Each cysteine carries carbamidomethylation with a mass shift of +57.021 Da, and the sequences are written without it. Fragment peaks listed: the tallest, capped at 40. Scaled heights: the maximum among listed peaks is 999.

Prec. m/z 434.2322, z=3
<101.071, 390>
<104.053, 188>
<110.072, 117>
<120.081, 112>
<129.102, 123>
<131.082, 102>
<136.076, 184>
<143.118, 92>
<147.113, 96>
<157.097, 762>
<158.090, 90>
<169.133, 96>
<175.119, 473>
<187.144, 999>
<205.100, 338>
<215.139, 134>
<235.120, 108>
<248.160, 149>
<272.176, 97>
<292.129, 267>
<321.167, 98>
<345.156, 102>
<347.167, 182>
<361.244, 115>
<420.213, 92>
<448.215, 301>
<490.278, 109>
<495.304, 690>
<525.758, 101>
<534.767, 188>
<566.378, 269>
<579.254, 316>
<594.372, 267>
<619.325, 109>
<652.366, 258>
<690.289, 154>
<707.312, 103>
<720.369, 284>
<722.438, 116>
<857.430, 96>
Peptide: RPALGVQMTGDR, 99%
Modifications: none
Error: +2.3 ppm
Matched intensity: 40%
Bond coverage: 6 of 11
Protein: Uncharacterized protein (CHLRE_14g613600v5, A0A2K3CXG4)
Residues: 26-37
Protein's organism: Chlamydomonas reinhardtii
Neutral mass: 1299.675 Da
Identified fragments: imm. Q = 101.071; imm. M = 104.053; y1-NH3 = 158.090; y1 = 175.119; y6-H2O++ = 345.156; y3 = 347.167; y4 = 448.215; b5 = 495.304; a6 = 566.378; y5 = 579.254; b6 = 594.372; y6-NH3 = 690.289; y6 = 707.312
Looks chimeric with: TMGGPHTELAMR, charge 3, m/z 434.21; its peaks: y4 = 490.278; y5 = 619.325; y6 = 720.369; y7 = 857.430

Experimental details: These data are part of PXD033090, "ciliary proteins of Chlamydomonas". Sample species: Chlamydomonas reinhardtii. Conditions of this sample: strain: 21gr (CC-1690, mt+); genotype: wild type; material: cilia. The digest was prepared with trypsin. For these measurements the instrument was Q Exactive HF and fragmentation was done by HCD.